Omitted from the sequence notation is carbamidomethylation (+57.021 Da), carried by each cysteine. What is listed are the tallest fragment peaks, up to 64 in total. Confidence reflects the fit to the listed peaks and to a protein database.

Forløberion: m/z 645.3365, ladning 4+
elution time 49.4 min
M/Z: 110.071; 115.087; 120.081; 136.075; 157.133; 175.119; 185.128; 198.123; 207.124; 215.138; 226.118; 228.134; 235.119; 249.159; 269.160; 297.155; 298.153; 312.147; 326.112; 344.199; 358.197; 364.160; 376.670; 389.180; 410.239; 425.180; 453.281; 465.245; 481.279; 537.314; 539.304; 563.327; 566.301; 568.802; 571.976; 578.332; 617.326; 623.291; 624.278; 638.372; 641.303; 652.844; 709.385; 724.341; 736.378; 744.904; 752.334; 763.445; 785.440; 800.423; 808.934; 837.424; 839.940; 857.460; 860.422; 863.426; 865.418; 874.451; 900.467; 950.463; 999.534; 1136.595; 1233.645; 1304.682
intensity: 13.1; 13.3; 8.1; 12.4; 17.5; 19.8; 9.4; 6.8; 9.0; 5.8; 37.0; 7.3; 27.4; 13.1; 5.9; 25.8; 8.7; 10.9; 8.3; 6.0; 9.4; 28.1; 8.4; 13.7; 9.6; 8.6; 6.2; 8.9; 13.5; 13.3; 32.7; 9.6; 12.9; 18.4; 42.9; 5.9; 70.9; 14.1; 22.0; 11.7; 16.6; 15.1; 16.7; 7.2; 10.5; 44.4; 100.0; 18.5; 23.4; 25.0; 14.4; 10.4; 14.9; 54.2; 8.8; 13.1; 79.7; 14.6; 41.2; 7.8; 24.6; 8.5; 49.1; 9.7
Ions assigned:
  175.119 y1
  539.304 y5
  638.372 y6
  785.440 y7
  900.467 y8
  999.534 y9
  1136.595 y10
  568.802 y10^2
  1233.645 y11
  617.326 y11^2
  1304.682 y12
  652.844 y12^2
  709.385 y13^2
  744.904 y14^2
  808.934 y15^2
  857.460 y16^2
  571.976 y16^3
  364.160 b3
  624.278 b5
  752.334 b6
  376.670 b6^2
  865.418 b7
  839.940 b15^2
  800.423 y15-NH3^2
  724.341 a6
  837.424 a7
  157.133 int AL-CO
  185.128 int AL
  198.123 int PQ-CO
  207.124 int PH-CO
  226.118 int PQ
  228.134 int GGL
  235.119 int PH
  297.155 int PQA
  389.180 int PYQ
  410.239 int LPQA
  481.279 int PQALA
  578.332 int PQALAP
  623.291 int PHPYQ
  736.378 int PHPYQL
  110.071 immonium H
  120.081 immonium F
  136.075 immonium Y
Best hit: [Acetyl]-SPHPYQLPQALAPHVDFVGGLHR
Assignment confidence: high
PTMs: acetylation on the N-terminus
Molecular formula: C119H176N34O31
Calculated monoisotopic mass: 2577.3241 Da
Mass error: -2.8 ppm
Share of listed intensity explained: 82%
Species: Homo sapiens
Neutral mass: 2577.317 Da
Order taken from the database: S1-H3, P4-Y5, G19-H22

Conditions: The sample was sourced from Homo sapiens. Peptides were generated by digestion with trypsin. Precursor fragmentation: HCD.